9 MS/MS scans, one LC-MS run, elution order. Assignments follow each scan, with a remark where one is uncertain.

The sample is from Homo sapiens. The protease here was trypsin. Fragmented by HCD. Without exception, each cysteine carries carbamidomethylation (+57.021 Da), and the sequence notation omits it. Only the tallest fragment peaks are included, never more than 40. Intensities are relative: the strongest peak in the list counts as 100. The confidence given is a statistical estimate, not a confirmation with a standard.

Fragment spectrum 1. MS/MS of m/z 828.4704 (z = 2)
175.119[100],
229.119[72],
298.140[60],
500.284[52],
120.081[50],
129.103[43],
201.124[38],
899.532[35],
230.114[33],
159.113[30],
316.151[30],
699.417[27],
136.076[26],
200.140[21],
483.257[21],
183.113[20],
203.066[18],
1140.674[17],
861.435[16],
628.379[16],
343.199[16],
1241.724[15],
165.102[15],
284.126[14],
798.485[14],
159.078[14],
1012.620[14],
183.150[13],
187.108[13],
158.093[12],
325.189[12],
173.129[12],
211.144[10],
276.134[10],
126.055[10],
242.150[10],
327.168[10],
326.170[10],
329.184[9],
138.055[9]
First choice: IDSVTGAITVAKPLDR
Conf.: 0.99
Runners-up: none
Chemical formula: C72H126N20O24 | Backbone bonds with an ion: 11 of 15
Annotated peaks: y1 = 175.119; y4 = 500.284; y5 = 628.379; y6 = 699.417; y7 = 798.485; y8 = 899.532; y9 = 1012.620; y11 = 1140.674; y12 = 1241.724; b2 = 229.119; b3 = 316.151; y1-NH3 = 158.093; y4-NH3 = 483.257; b3-H2O = 298.140; a2 = 201.124; int TG = 159.078; int SV-CO = 159.113; int PL-CO = 183.150; int SV = 187.108; int AK = 200.140; int DS = 203.066; int PL = 211.144; int TGA = 230.114; int GAI = 242.150; int PLD = 326.170; int VTGA = 329.184; int TGAI = 343.199

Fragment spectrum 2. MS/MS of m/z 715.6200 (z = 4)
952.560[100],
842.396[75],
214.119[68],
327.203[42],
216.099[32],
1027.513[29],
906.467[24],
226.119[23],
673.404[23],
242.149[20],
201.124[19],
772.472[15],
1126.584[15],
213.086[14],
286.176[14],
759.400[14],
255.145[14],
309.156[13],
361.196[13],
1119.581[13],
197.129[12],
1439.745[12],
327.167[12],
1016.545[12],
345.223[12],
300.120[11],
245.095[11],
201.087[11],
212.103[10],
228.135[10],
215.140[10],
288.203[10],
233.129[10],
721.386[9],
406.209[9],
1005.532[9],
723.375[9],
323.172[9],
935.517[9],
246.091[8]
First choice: NVIVN(deam)MEPPPQTVAELVGKPSHQMSR
Conf.: 0.35
Runners-up: NVIVNMEPPPQ(deam)TVAELVGKPSHQMSR (prob. 0.20)
Annotated peaks, assuming the first: y7 = 842.396; y9 = 1027.513; y10 = 1126.584; y13 = 1439.745; b2 = 214.119; b3 = 327.203; int PQT-H2O = 309.156; int PPQ = 323.172; int PQT = 327.167

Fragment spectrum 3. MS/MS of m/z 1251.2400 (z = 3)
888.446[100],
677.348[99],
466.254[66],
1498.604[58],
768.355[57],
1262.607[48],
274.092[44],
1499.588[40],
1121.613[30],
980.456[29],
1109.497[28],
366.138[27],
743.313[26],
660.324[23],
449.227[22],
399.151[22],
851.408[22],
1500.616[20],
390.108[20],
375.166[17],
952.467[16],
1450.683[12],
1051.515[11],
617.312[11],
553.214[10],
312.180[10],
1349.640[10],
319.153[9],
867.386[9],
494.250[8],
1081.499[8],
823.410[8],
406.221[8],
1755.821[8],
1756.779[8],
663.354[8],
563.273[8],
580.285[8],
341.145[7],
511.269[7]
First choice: LRFESSMEECGGDLQGSIGTFTSPNYPNPNPHGR
Conf.: 0.90
Runners-up: none
Chemical formula: C159H239N47O55S2 | Backbone bonds with an ion: 12 of 33
Annotated peaks: y4 = 466.254; y6 = 677.348; y8 = 888.446; y9 = 1051.515; y11 = 1262.607; y12 = 1349.640; y13 = 1450.683; y16 = 1755.821; b7 = 851.408; b8 = 980.456; b9 = 1109.497; b13 = 1498.604; y4-NH3 = 449.227; y5-NH3 = 563.273; y6-NH3 = 660.324; a7 = 823.410; a9 = 1081.499; int PNY = 375.166; int CGGD = 390.108

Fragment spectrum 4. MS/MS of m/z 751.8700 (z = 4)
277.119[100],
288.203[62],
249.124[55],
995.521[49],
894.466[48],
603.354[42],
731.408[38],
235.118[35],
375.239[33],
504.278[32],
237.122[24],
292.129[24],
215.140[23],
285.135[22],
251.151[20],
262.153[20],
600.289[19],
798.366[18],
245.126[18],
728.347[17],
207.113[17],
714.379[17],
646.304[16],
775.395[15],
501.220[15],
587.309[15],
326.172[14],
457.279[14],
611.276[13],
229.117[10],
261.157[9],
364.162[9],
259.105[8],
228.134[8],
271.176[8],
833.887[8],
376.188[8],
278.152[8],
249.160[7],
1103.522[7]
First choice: FEVPHEHVQSFSGNAAASLTYQVEISR as its M+1 isotope
Conf.: 0.90
Runners-up: none
Chemical formula: C133H199N37O43 | Backbone bonds with an ion: 12 of 26
Annotated peaks: y2 = 262.153; y3 = 375.239; y4 = 504.278; y5 = 603.354; y6 = 731.408; y7 = 894.466; y8 = 995.521; b2 = 277.119; b3 = 376.188; b9 = 1103.522; b14²⁺ = 798.366; b15²⁺ = 833.887; y2-NH3 = 245.126; y6-NH3 = 714.379; b2-H2O = 259.105; a2 = 249.124; int LT = 215.140; int VQ = 228.134; int PH = 235.118; int YQ = 292.129; int EVP = 326.172; int PHE = 364.162; int PHEH = 501.220; int PHEHV = 600.289; int PHEHVQ = 728.347

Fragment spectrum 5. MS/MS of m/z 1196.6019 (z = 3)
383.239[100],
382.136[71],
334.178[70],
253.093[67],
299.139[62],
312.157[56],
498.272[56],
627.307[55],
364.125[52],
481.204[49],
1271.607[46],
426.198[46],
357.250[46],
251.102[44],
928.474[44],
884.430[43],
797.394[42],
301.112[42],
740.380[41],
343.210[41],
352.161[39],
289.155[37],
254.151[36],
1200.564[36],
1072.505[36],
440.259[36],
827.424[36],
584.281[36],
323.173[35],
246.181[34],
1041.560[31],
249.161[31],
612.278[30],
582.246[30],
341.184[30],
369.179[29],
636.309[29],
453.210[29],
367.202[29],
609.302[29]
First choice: KPDVNWGSSTQALSYVSALDNALELTTVEDHVK
Conf.: 0.90
Runners-up: none
Chemical formula: C157H247N41O55 | Backbone bonds with an ion: 15 of 32
Annotated peaks: y2 = 246.181; y3 = 383.239; y4 = 498.272; y5 = 627.307; y7 = 827.424; y8 = 928.474; y9 = 1041.560; b3 = 341.184; b4 = 440.259; b6 = 740.380; b7 = 797.394; b8 = 884.430; b10 = 1072.505; b11 = 1200.564; b12 = 1271.607; b12²⁺ = 636.309; y5-H2O = 609.302; b3-H2O = 323.173; int SY = 251.102; int DH = 253.093; int DNA = 301.112; int PDV = 312.157; int DHV = 352.161; int EDH-H2O = 364.125; int EDH = 382.136; int PDVN = 426.198; int VEDH = 481.204; int PDVNW = 612.278

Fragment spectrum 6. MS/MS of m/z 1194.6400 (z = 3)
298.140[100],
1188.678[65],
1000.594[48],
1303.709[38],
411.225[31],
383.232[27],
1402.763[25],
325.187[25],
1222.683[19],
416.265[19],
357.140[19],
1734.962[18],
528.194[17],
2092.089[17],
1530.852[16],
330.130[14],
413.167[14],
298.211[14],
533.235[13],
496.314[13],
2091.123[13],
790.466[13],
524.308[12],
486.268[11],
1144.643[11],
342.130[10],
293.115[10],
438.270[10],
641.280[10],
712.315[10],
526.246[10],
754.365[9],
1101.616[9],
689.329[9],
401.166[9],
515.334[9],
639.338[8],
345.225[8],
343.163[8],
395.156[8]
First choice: LAVDDPEAILLVNQPGSDGFKVDSTPLFQVALGR
Conf.: 0.90
Runners-up: none
Chemical formula: C161H257N41O51 | Backbone bonds with an ion: 11 of 33
Annotated peaks: y3 = 345.225; y4 = 416.265; y5 = 515.334; y7 = 790.466; y9 = 1000.594; y11 = 1188.678; y12 = 1303.709; y13 = 1402.763; y14 = 1530.852; y16 = 1734.962; y20 = 2091.123; int PEA = 298.140; int VDD = 330.130; int DPE = 342.130; int PGSD = 357.140; int AVDD = 401.166; int PEAI = 411.225; int DPEA = 413.167; int PEAIL = 524.308

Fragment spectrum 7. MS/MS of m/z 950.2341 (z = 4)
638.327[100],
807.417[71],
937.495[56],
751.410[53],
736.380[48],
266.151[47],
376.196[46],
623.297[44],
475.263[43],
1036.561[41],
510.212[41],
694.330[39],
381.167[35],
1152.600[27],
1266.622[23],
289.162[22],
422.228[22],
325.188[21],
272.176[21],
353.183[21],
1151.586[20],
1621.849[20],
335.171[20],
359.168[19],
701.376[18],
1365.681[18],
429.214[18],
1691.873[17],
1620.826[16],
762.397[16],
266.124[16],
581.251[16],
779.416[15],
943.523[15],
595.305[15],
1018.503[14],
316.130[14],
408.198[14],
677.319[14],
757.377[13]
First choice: GHWELLAPPASSSSGPPGLAGHAAALVDDVWLYVSGGR
Conf.: 0.90
Runners-up: none
Chemical formula: C172H257N47O51 | Backbone bonds with an ion: 16 of 37
Annotated peaks: y3 = 289.162; y4 = 376.196; y5 = 475.263; y6 = 638.327; y7 = 751.410; y8 = 937.495; y9 = 1036.561; y10 = 1151.586; y11 = 1266.622; y12 = 1365.681; y16 = 1691.873; b3 = 381.167; b4 = 510.212; b5 = 623.297; b6 = 736.380; b7 = 807.417; y4-NH3 = 359.168; y23-NH3²⁺ = 1152.600; int AGH = 266.124; int APP = 266.151; int WE = 316.130; int PPAS = 353.183; int WEL = 429.214

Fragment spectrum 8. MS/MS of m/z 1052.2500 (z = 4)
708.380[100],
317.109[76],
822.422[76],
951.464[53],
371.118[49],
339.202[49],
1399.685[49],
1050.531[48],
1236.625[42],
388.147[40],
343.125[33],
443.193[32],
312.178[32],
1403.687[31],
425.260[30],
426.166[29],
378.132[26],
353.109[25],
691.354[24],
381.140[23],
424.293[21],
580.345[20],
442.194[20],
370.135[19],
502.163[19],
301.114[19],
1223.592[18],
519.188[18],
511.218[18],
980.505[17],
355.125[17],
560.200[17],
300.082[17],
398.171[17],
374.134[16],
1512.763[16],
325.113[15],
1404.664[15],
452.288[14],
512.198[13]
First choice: SNDAMVPIAGIQNGLDVEFDDAEQYIYWVENPGEIHR as its M+1 isotope
Conf.: 0.85
Runners-up: none
Chemical formula: C186H274N48O62S | Backbone bonds with an ion: 11 of 36
Annotated peaks: y2 = 312.178; y3 = 425.260; y6 = 708.380; y7 = 822.422; y8 = 951.464; y9 = 1050.531; y11 = 1399.685; y12 = 1512.763; b3 = 317.109; b4 = 388.147; b5 = 519.188; y6-NH3 = 691.354; b3-NH3 = 300.082; b4-H2O = 370.135; b4-NH3 = 371.118; b5-NH3 = 502.163; int NDA = 301.114; int PIAG = 339.202; int FDD = 378.132; int ENPG = 398.171; int PIAGI = 452.288; int PIAGIQ = 580.345

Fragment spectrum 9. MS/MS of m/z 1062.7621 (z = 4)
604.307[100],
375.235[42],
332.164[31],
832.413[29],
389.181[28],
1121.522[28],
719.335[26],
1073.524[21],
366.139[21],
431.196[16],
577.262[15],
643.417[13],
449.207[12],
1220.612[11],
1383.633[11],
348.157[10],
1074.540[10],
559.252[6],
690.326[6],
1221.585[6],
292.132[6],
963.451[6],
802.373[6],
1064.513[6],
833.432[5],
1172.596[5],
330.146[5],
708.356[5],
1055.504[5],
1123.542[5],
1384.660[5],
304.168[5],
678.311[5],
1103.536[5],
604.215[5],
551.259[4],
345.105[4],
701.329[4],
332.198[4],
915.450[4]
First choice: M(ox)ALFQTPSYTQPYQGSSVTLSTEAFLYVGTMLDGGDLSR
Conf.: 0.90
Runners-up: none
Chemical formula: C188H287N45O63S2 | Backbone bonds with an ion: 12 of 38
Annotated peaks: y3 = 375.235; y6 = 604.307; y7 = 719.335; y8 = 832.413; y9 = 963.451; y10 = 1064.513; y11 = 1121.522; y12 = 1220.612; y13 = 1383.633; y21²⁺ = 1123.542; b3 = 332.164; b9 = 1055.504; y7-H2O = 701.329; y11-H2O = 1103.536; b6-H2O = 690.326; a3 = 304.168; int YQ = 292.132; int PSY-H2O = 330.146; int ALF = 332.198; int DGGD = 345.105; int PSY = 348.157; int QPY = 389.181; int TPSY = 449.207; int PSYTQ = 577.262